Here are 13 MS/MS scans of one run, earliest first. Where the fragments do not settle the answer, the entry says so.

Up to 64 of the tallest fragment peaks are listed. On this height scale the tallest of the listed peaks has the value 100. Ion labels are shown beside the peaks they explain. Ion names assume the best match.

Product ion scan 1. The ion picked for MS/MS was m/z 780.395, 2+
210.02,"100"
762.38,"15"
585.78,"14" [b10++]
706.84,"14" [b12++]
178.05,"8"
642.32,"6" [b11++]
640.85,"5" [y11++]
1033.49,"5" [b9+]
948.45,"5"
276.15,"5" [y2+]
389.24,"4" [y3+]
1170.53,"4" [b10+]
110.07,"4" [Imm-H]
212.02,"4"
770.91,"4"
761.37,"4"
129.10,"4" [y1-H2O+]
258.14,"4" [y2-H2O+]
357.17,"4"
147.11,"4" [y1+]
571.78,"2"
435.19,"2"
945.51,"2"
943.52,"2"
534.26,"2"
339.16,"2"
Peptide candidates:
1. YDEASRTPIHLEK selected as M+1 (0.45)
2. YDETSRAPIHLEK selected as M+1 (0.45)

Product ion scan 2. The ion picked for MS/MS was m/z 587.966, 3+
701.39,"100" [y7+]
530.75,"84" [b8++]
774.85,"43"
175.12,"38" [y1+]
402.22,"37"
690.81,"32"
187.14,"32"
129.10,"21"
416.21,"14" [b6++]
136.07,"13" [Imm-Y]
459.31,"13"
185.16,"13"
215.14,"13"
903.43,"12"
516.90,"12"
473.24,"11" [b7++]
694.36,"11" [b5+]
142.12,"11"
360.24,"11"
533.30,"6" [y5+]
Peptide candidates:
1. FNRYLHNDPASLASR selected as M+1 (0.90)
Chemical formula: C77H117N25O23 | Share of listed intensity explained: 53% | From protein: 8-amino-7-oxononanoate synthase (bioF, Q88QX1) | Residues: 145-159 | Order taken from the database: F1-L5, P9-A10, S11-S14

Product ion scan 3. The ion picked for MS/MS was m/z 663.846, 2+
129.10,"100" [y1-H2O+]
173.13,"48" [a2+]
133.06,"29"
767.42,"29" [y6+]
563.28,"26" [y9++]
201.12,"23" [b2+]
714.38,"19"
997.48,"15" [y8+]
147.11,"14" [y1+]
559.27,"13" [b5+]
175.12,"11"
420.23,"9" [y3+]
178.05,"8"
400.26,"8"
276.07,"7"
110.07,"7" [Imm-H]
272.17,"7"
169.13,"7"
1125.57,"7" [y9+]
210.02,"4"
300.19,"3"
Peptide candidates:
1. SLKDDPLHSWK selected as M+1 (0.99)
Chemical formula: C60H92N16O18 | Share of listed intensity explained: 74% | From protein: Polyphosphate kinase-2-related domain-containing protein (PP_1752, Q88M23) | Residues: 165-175 | Order taken from the database: S1-L2, P6-H8, S9-W10

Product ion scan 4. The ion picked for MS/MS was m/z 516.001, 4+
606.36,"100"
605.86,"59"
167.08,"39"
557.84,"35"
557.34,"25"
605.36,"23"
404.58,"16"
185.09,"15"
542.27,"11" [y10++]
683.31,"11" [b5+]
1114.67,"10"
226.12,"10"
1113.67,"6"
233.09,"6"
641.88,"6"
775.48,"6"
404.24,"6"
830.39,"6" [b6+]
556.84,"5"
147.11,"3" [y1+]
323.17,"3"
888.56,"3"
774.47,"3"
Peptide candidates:
1. RYSFEFFPTKTDAGHEK selected as M+1 (0.70)

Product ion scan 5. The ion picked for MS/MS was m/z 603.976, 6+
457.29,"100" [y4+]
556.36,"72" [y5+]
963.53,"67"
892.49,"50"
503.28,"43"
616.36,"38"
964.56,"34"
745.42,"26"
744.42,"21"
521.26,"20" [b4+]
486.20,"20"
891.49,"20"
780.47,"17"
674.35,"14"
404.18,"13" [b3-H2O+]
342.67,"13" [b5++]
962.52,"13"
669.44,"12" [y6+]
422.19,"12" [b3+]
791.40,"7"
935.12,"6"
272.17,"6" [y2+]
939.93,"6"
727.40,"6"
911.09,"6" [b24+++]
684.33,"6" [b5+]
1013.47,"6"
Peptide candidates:
1. HFHVYLQPDRESDEGAINVHGITDAFLVGKPR selected as M+1 (0.75)
2. HFHVYLQPDRESDEGAIGVHGITNEFLVGKPR selected as M+1 (0.05)
3. HFHVYLQPDRESDEGAIN(deam)VHGITDAFLVGKPR (0.05)

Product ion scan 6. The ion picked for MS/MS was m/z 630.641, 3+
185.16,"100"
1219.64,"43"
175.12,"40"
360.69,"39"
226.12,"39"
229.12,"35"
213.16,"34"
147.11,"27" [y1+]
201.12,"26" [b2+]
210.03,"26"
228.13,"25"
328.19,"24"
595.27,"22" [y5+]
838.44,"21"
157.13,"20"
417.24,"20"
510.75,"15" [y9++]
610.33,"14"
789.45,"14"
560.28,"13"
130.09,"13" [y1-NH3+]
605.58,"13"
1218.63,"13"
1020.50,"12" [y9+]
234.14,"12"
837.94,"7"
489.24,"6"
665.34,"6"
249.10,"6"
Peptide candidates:
1. LSEPQWGAPNTLGDFEK selected as M+1 (0.90)
Chemical formula: C85H125N21O28 | Share of listed intensity explained: 17% | From protein: Exodeoxyribonuclease I (sbcB, Q88N51) | Residues: 427-443 | Order taken from the database: L1-S2, E3-A8, P9-L12, G13-E16

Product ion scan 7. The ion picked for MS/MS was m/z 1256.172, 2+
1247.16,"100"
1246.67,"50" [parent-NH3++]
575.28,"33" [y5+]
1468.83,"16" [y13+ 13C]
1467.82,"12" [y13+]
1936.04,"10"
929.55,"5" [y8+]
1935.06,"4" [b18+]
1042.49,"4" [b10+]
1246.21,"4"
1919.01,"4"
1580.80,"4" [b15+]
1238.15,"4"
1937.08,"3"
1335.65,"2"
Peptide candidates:
1. QAIGSEEVIDVRPADLLKPEMAK selected as M+2 (0.60)

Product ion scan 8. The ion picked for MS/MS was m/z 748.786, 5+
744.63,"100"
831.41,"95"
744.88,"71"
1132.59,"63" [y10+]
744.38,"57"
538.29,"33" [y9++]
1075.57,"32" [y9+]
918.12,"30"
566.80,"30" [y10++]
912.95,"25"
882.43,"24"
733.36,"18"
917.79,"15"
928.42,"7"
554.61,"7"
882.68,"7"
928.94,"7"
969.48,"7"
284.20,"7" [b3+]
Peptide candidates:
1. VLAAGADIVHFDVMDNHYVPNLTIGPMVC(cam)TALRK selected as M+2 (0.55)

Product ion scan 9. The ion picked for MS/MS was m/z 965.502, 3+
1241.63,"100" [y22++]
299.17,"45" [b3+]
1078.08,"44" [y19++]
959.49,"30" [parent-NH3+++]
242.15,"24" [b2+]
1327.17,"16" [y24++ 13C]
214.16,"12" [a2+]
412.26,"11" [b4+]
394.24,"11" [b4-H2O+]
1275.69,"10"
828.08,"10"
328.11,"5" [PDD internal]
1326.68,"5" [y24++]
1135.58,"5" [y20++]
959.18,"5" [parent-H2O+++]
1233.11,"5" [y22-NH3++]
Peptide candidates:
1. QLGLPDDPTSIDQFITSHSPLKNEIK selected as M+1 (0.60)

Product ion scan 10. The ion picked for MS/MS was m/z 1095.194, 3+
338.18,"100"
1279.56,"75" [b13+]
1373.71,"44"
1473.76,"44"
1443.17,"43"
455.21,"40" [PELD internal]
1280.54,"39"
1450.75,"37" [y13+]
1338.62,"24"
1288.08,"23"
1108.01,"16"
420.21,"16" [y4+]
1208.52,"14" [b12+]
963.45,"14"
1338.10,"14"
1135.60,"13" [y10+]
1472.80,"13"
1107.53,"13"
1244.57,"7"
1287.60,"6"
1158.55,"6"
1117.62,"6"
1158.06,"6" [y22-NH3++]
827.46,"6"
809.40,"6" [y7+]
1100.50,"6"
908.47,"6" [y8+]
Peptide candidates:
1. ADAVEHAEQAADAPELDVSDLNLVEFIGSEK selected as M+1 (0.60)

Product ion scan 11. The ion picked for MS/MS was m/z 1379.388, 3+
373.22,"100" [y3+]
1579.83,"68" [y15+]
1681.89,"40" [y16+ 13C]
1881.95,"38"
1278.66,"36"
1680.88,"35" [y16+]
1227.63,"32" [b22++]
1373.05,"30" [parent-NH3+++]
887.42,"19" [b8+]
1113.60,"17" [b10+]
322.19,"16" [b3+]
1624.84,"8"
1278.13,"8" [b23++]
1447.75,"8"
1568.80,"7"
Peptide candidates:
1. AHLTDSYVLLKDGEAWLFGSHITPLTTASTHVIADPTR selected as M+2 (0.60)

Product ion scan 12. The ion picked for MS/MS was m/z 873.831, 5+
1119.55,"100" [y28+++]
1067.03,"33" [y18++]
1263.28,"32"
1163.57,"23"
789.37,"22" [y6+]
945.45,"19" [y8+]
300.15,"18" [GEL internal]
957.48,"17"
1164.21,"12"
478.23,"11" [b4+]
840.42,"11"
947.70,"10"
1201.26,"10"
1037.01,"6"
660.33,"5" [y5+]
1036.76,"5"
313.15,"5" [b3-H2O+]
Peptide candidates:
1. TTQFVGELMPEIADRLEHYPGERPIFDLYGVEDEIQR selected as M+2 (0.60)

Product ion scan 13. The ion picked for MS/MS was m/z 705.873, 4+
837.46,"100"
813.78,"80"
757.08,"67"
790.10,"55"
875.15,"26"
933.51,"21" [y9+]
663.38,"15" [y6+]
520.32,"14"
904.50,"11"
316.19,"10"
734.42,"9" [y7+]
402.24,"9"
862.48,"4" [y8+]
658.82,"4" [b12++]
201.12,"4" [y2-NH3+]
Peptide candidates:
1. IVSVRSEEETDALC(cam)ALIAQAFAVQAK selected as M+1 (0.60)

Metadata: organism=Pseudomonas putida KT2440. Recorded for this sample: strain: PaW85 (KT2440 isogenic); material: whole cells; genotype: rluA deletion; medium: M9 glucose + casamino acids; time: mid-log phase. The digestion used trypsin. MS/MS acquired on LTQ Orbitrap XL.